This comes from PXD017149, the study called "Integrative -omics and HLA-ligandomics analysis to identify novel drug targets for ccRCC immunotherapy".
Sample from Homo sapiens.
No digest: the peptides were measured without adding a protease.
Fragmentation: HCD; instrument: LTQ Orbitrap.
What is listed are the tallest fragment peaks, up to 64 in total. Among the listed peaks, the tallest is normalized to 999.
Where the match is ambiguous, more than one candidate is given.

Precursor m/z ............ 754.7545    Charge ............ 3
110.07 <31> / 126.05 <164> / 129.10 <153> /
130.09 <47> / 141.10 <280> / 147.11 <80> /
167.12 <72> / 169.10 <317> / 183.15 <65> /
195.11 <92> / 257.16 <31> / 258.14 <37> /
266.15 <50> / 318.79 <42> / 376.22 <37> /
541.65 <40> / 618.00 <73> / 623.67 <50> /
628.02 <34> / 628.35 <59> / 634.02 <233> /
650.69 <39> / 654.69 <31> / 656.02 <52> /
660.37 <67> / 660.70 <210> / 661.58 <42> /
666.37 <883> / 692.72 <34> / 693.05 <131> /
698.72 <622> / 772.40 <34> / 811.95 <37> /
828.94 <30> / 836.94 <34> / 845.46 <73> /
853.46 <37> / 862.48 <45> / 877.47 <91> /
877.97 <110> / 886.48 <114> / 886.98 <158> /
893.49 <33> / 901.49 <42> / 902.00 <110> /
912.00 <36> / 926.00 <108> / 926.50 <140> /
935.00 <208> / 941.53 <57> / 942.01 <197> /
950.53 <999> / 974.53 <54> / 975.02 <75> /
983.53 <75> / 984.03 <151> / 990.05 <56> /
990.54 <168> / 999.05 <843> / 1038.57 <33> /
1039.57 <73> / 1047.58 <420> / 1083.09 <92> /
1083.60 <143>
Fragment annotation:
  147.11 y1 +K
  376.22 y3 +TQ
  845.46 y17++
  902.00 y18++ +I
  950.53 y19++ +P
  999.05 y20++ +P
  666.37 y20+++
  1047.58 y21++ +P
  698.72 y21+++
  1083.09 y22++ +A
  169.10 b2 +PA
  266.15 b3 +P
  660.37 b7
  129.10 y1-H2O
  130.09 y1-NH3
  257.16 y2-H2O
  258.14 y2-NH3
  836.94 y17-NH3++
  893.49 y18-NH3++
  941.53 y19-H2O++
  942.01 y19-NH3++
  990.05 y20-H2O++
  990.54 y20-NH3++
  1038.57 y21-H2O++
  828.94 b17-NH3++
  935.00 b20-H2O++
  141.10 a2
  167.12 int. PP-CO
  195.11 int. PP
  1083.60 y22++ iso1
Ranked matches:
- PAPPPISGGGYRARPAKAAATQK (probable)
Mods: none
Calculated mass: 2261.2393 Da
Error: +1.1 ppm
Bonds covered: 9 of 22
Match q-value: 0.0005
Protein: Fibrinogen beta chain (FGB, P02675)
Position in protein: 61-83
Observed mass: 2261.242 Da
Stretches of unproven order: G8-A20, T21-Q22